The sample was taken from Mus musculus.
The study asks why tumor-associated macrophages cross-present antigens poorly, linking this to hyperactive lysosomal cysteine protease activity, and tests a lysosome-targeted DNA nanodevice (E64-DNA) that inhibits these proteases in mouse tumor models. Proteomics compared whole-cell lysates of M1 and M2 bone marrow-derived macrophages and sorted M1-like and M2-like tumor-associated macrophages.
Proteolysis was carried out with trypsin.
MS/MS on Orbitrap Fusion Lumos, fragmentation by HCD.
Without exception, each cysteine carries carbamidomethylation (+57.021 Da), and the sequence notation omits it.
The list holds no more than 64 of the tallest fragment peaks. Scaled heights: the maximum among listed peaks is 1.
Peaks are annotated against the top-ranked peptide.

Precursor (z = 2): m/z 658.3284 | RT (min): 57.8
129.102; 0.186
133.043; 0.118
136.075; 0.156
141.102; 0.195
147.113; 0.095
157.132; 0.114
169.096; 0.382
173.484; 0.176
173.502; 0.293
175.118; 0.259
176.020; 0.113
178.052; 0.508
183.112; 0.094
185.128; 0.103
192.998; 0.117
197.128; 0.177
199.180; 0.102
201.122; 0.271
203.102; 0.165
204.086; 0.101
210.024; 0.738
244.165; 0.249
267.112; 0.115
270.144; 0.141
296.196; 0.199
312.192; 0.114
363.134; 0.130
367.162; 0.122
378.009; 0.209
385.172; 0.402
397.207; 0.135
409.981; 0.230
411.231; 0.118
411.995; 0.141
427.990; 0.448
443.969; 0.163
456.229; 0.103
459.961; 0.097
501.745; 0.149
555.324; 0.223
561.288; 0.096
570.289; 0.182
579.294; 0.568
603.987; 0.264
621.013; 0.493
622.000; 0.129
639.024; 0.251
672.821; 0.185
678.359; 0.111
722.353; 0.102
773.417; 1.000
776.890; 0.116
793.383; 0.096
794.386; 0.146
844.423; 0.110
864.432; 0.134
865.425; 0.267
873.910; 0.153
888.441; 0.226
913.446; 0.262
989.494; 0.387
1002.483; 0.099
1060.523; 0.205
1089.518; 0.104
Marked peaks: 175.118 [y1 +R], 773.417 [y7], 888.441 [y8 +D], 989.494 [y9 +T], 1060.523 [y10 +A], 579.294 [y11 2+ +P], 570.289 [y11-H2O 2+], 270.144 [internal PAT], 385.172 [internal PATD]
Sequences that fit: {"SAPATDPTDAITR": "very high"}
Theoretical neutral mass: 1314.6416 Da
Precursor error: +0.5 ppm
Matched intensity: 25%
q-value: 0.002
Species: Mus musculus
Precursor neutral mass: 1314.642 Da
Order not shown by the fragments: S1-A2, P7-T12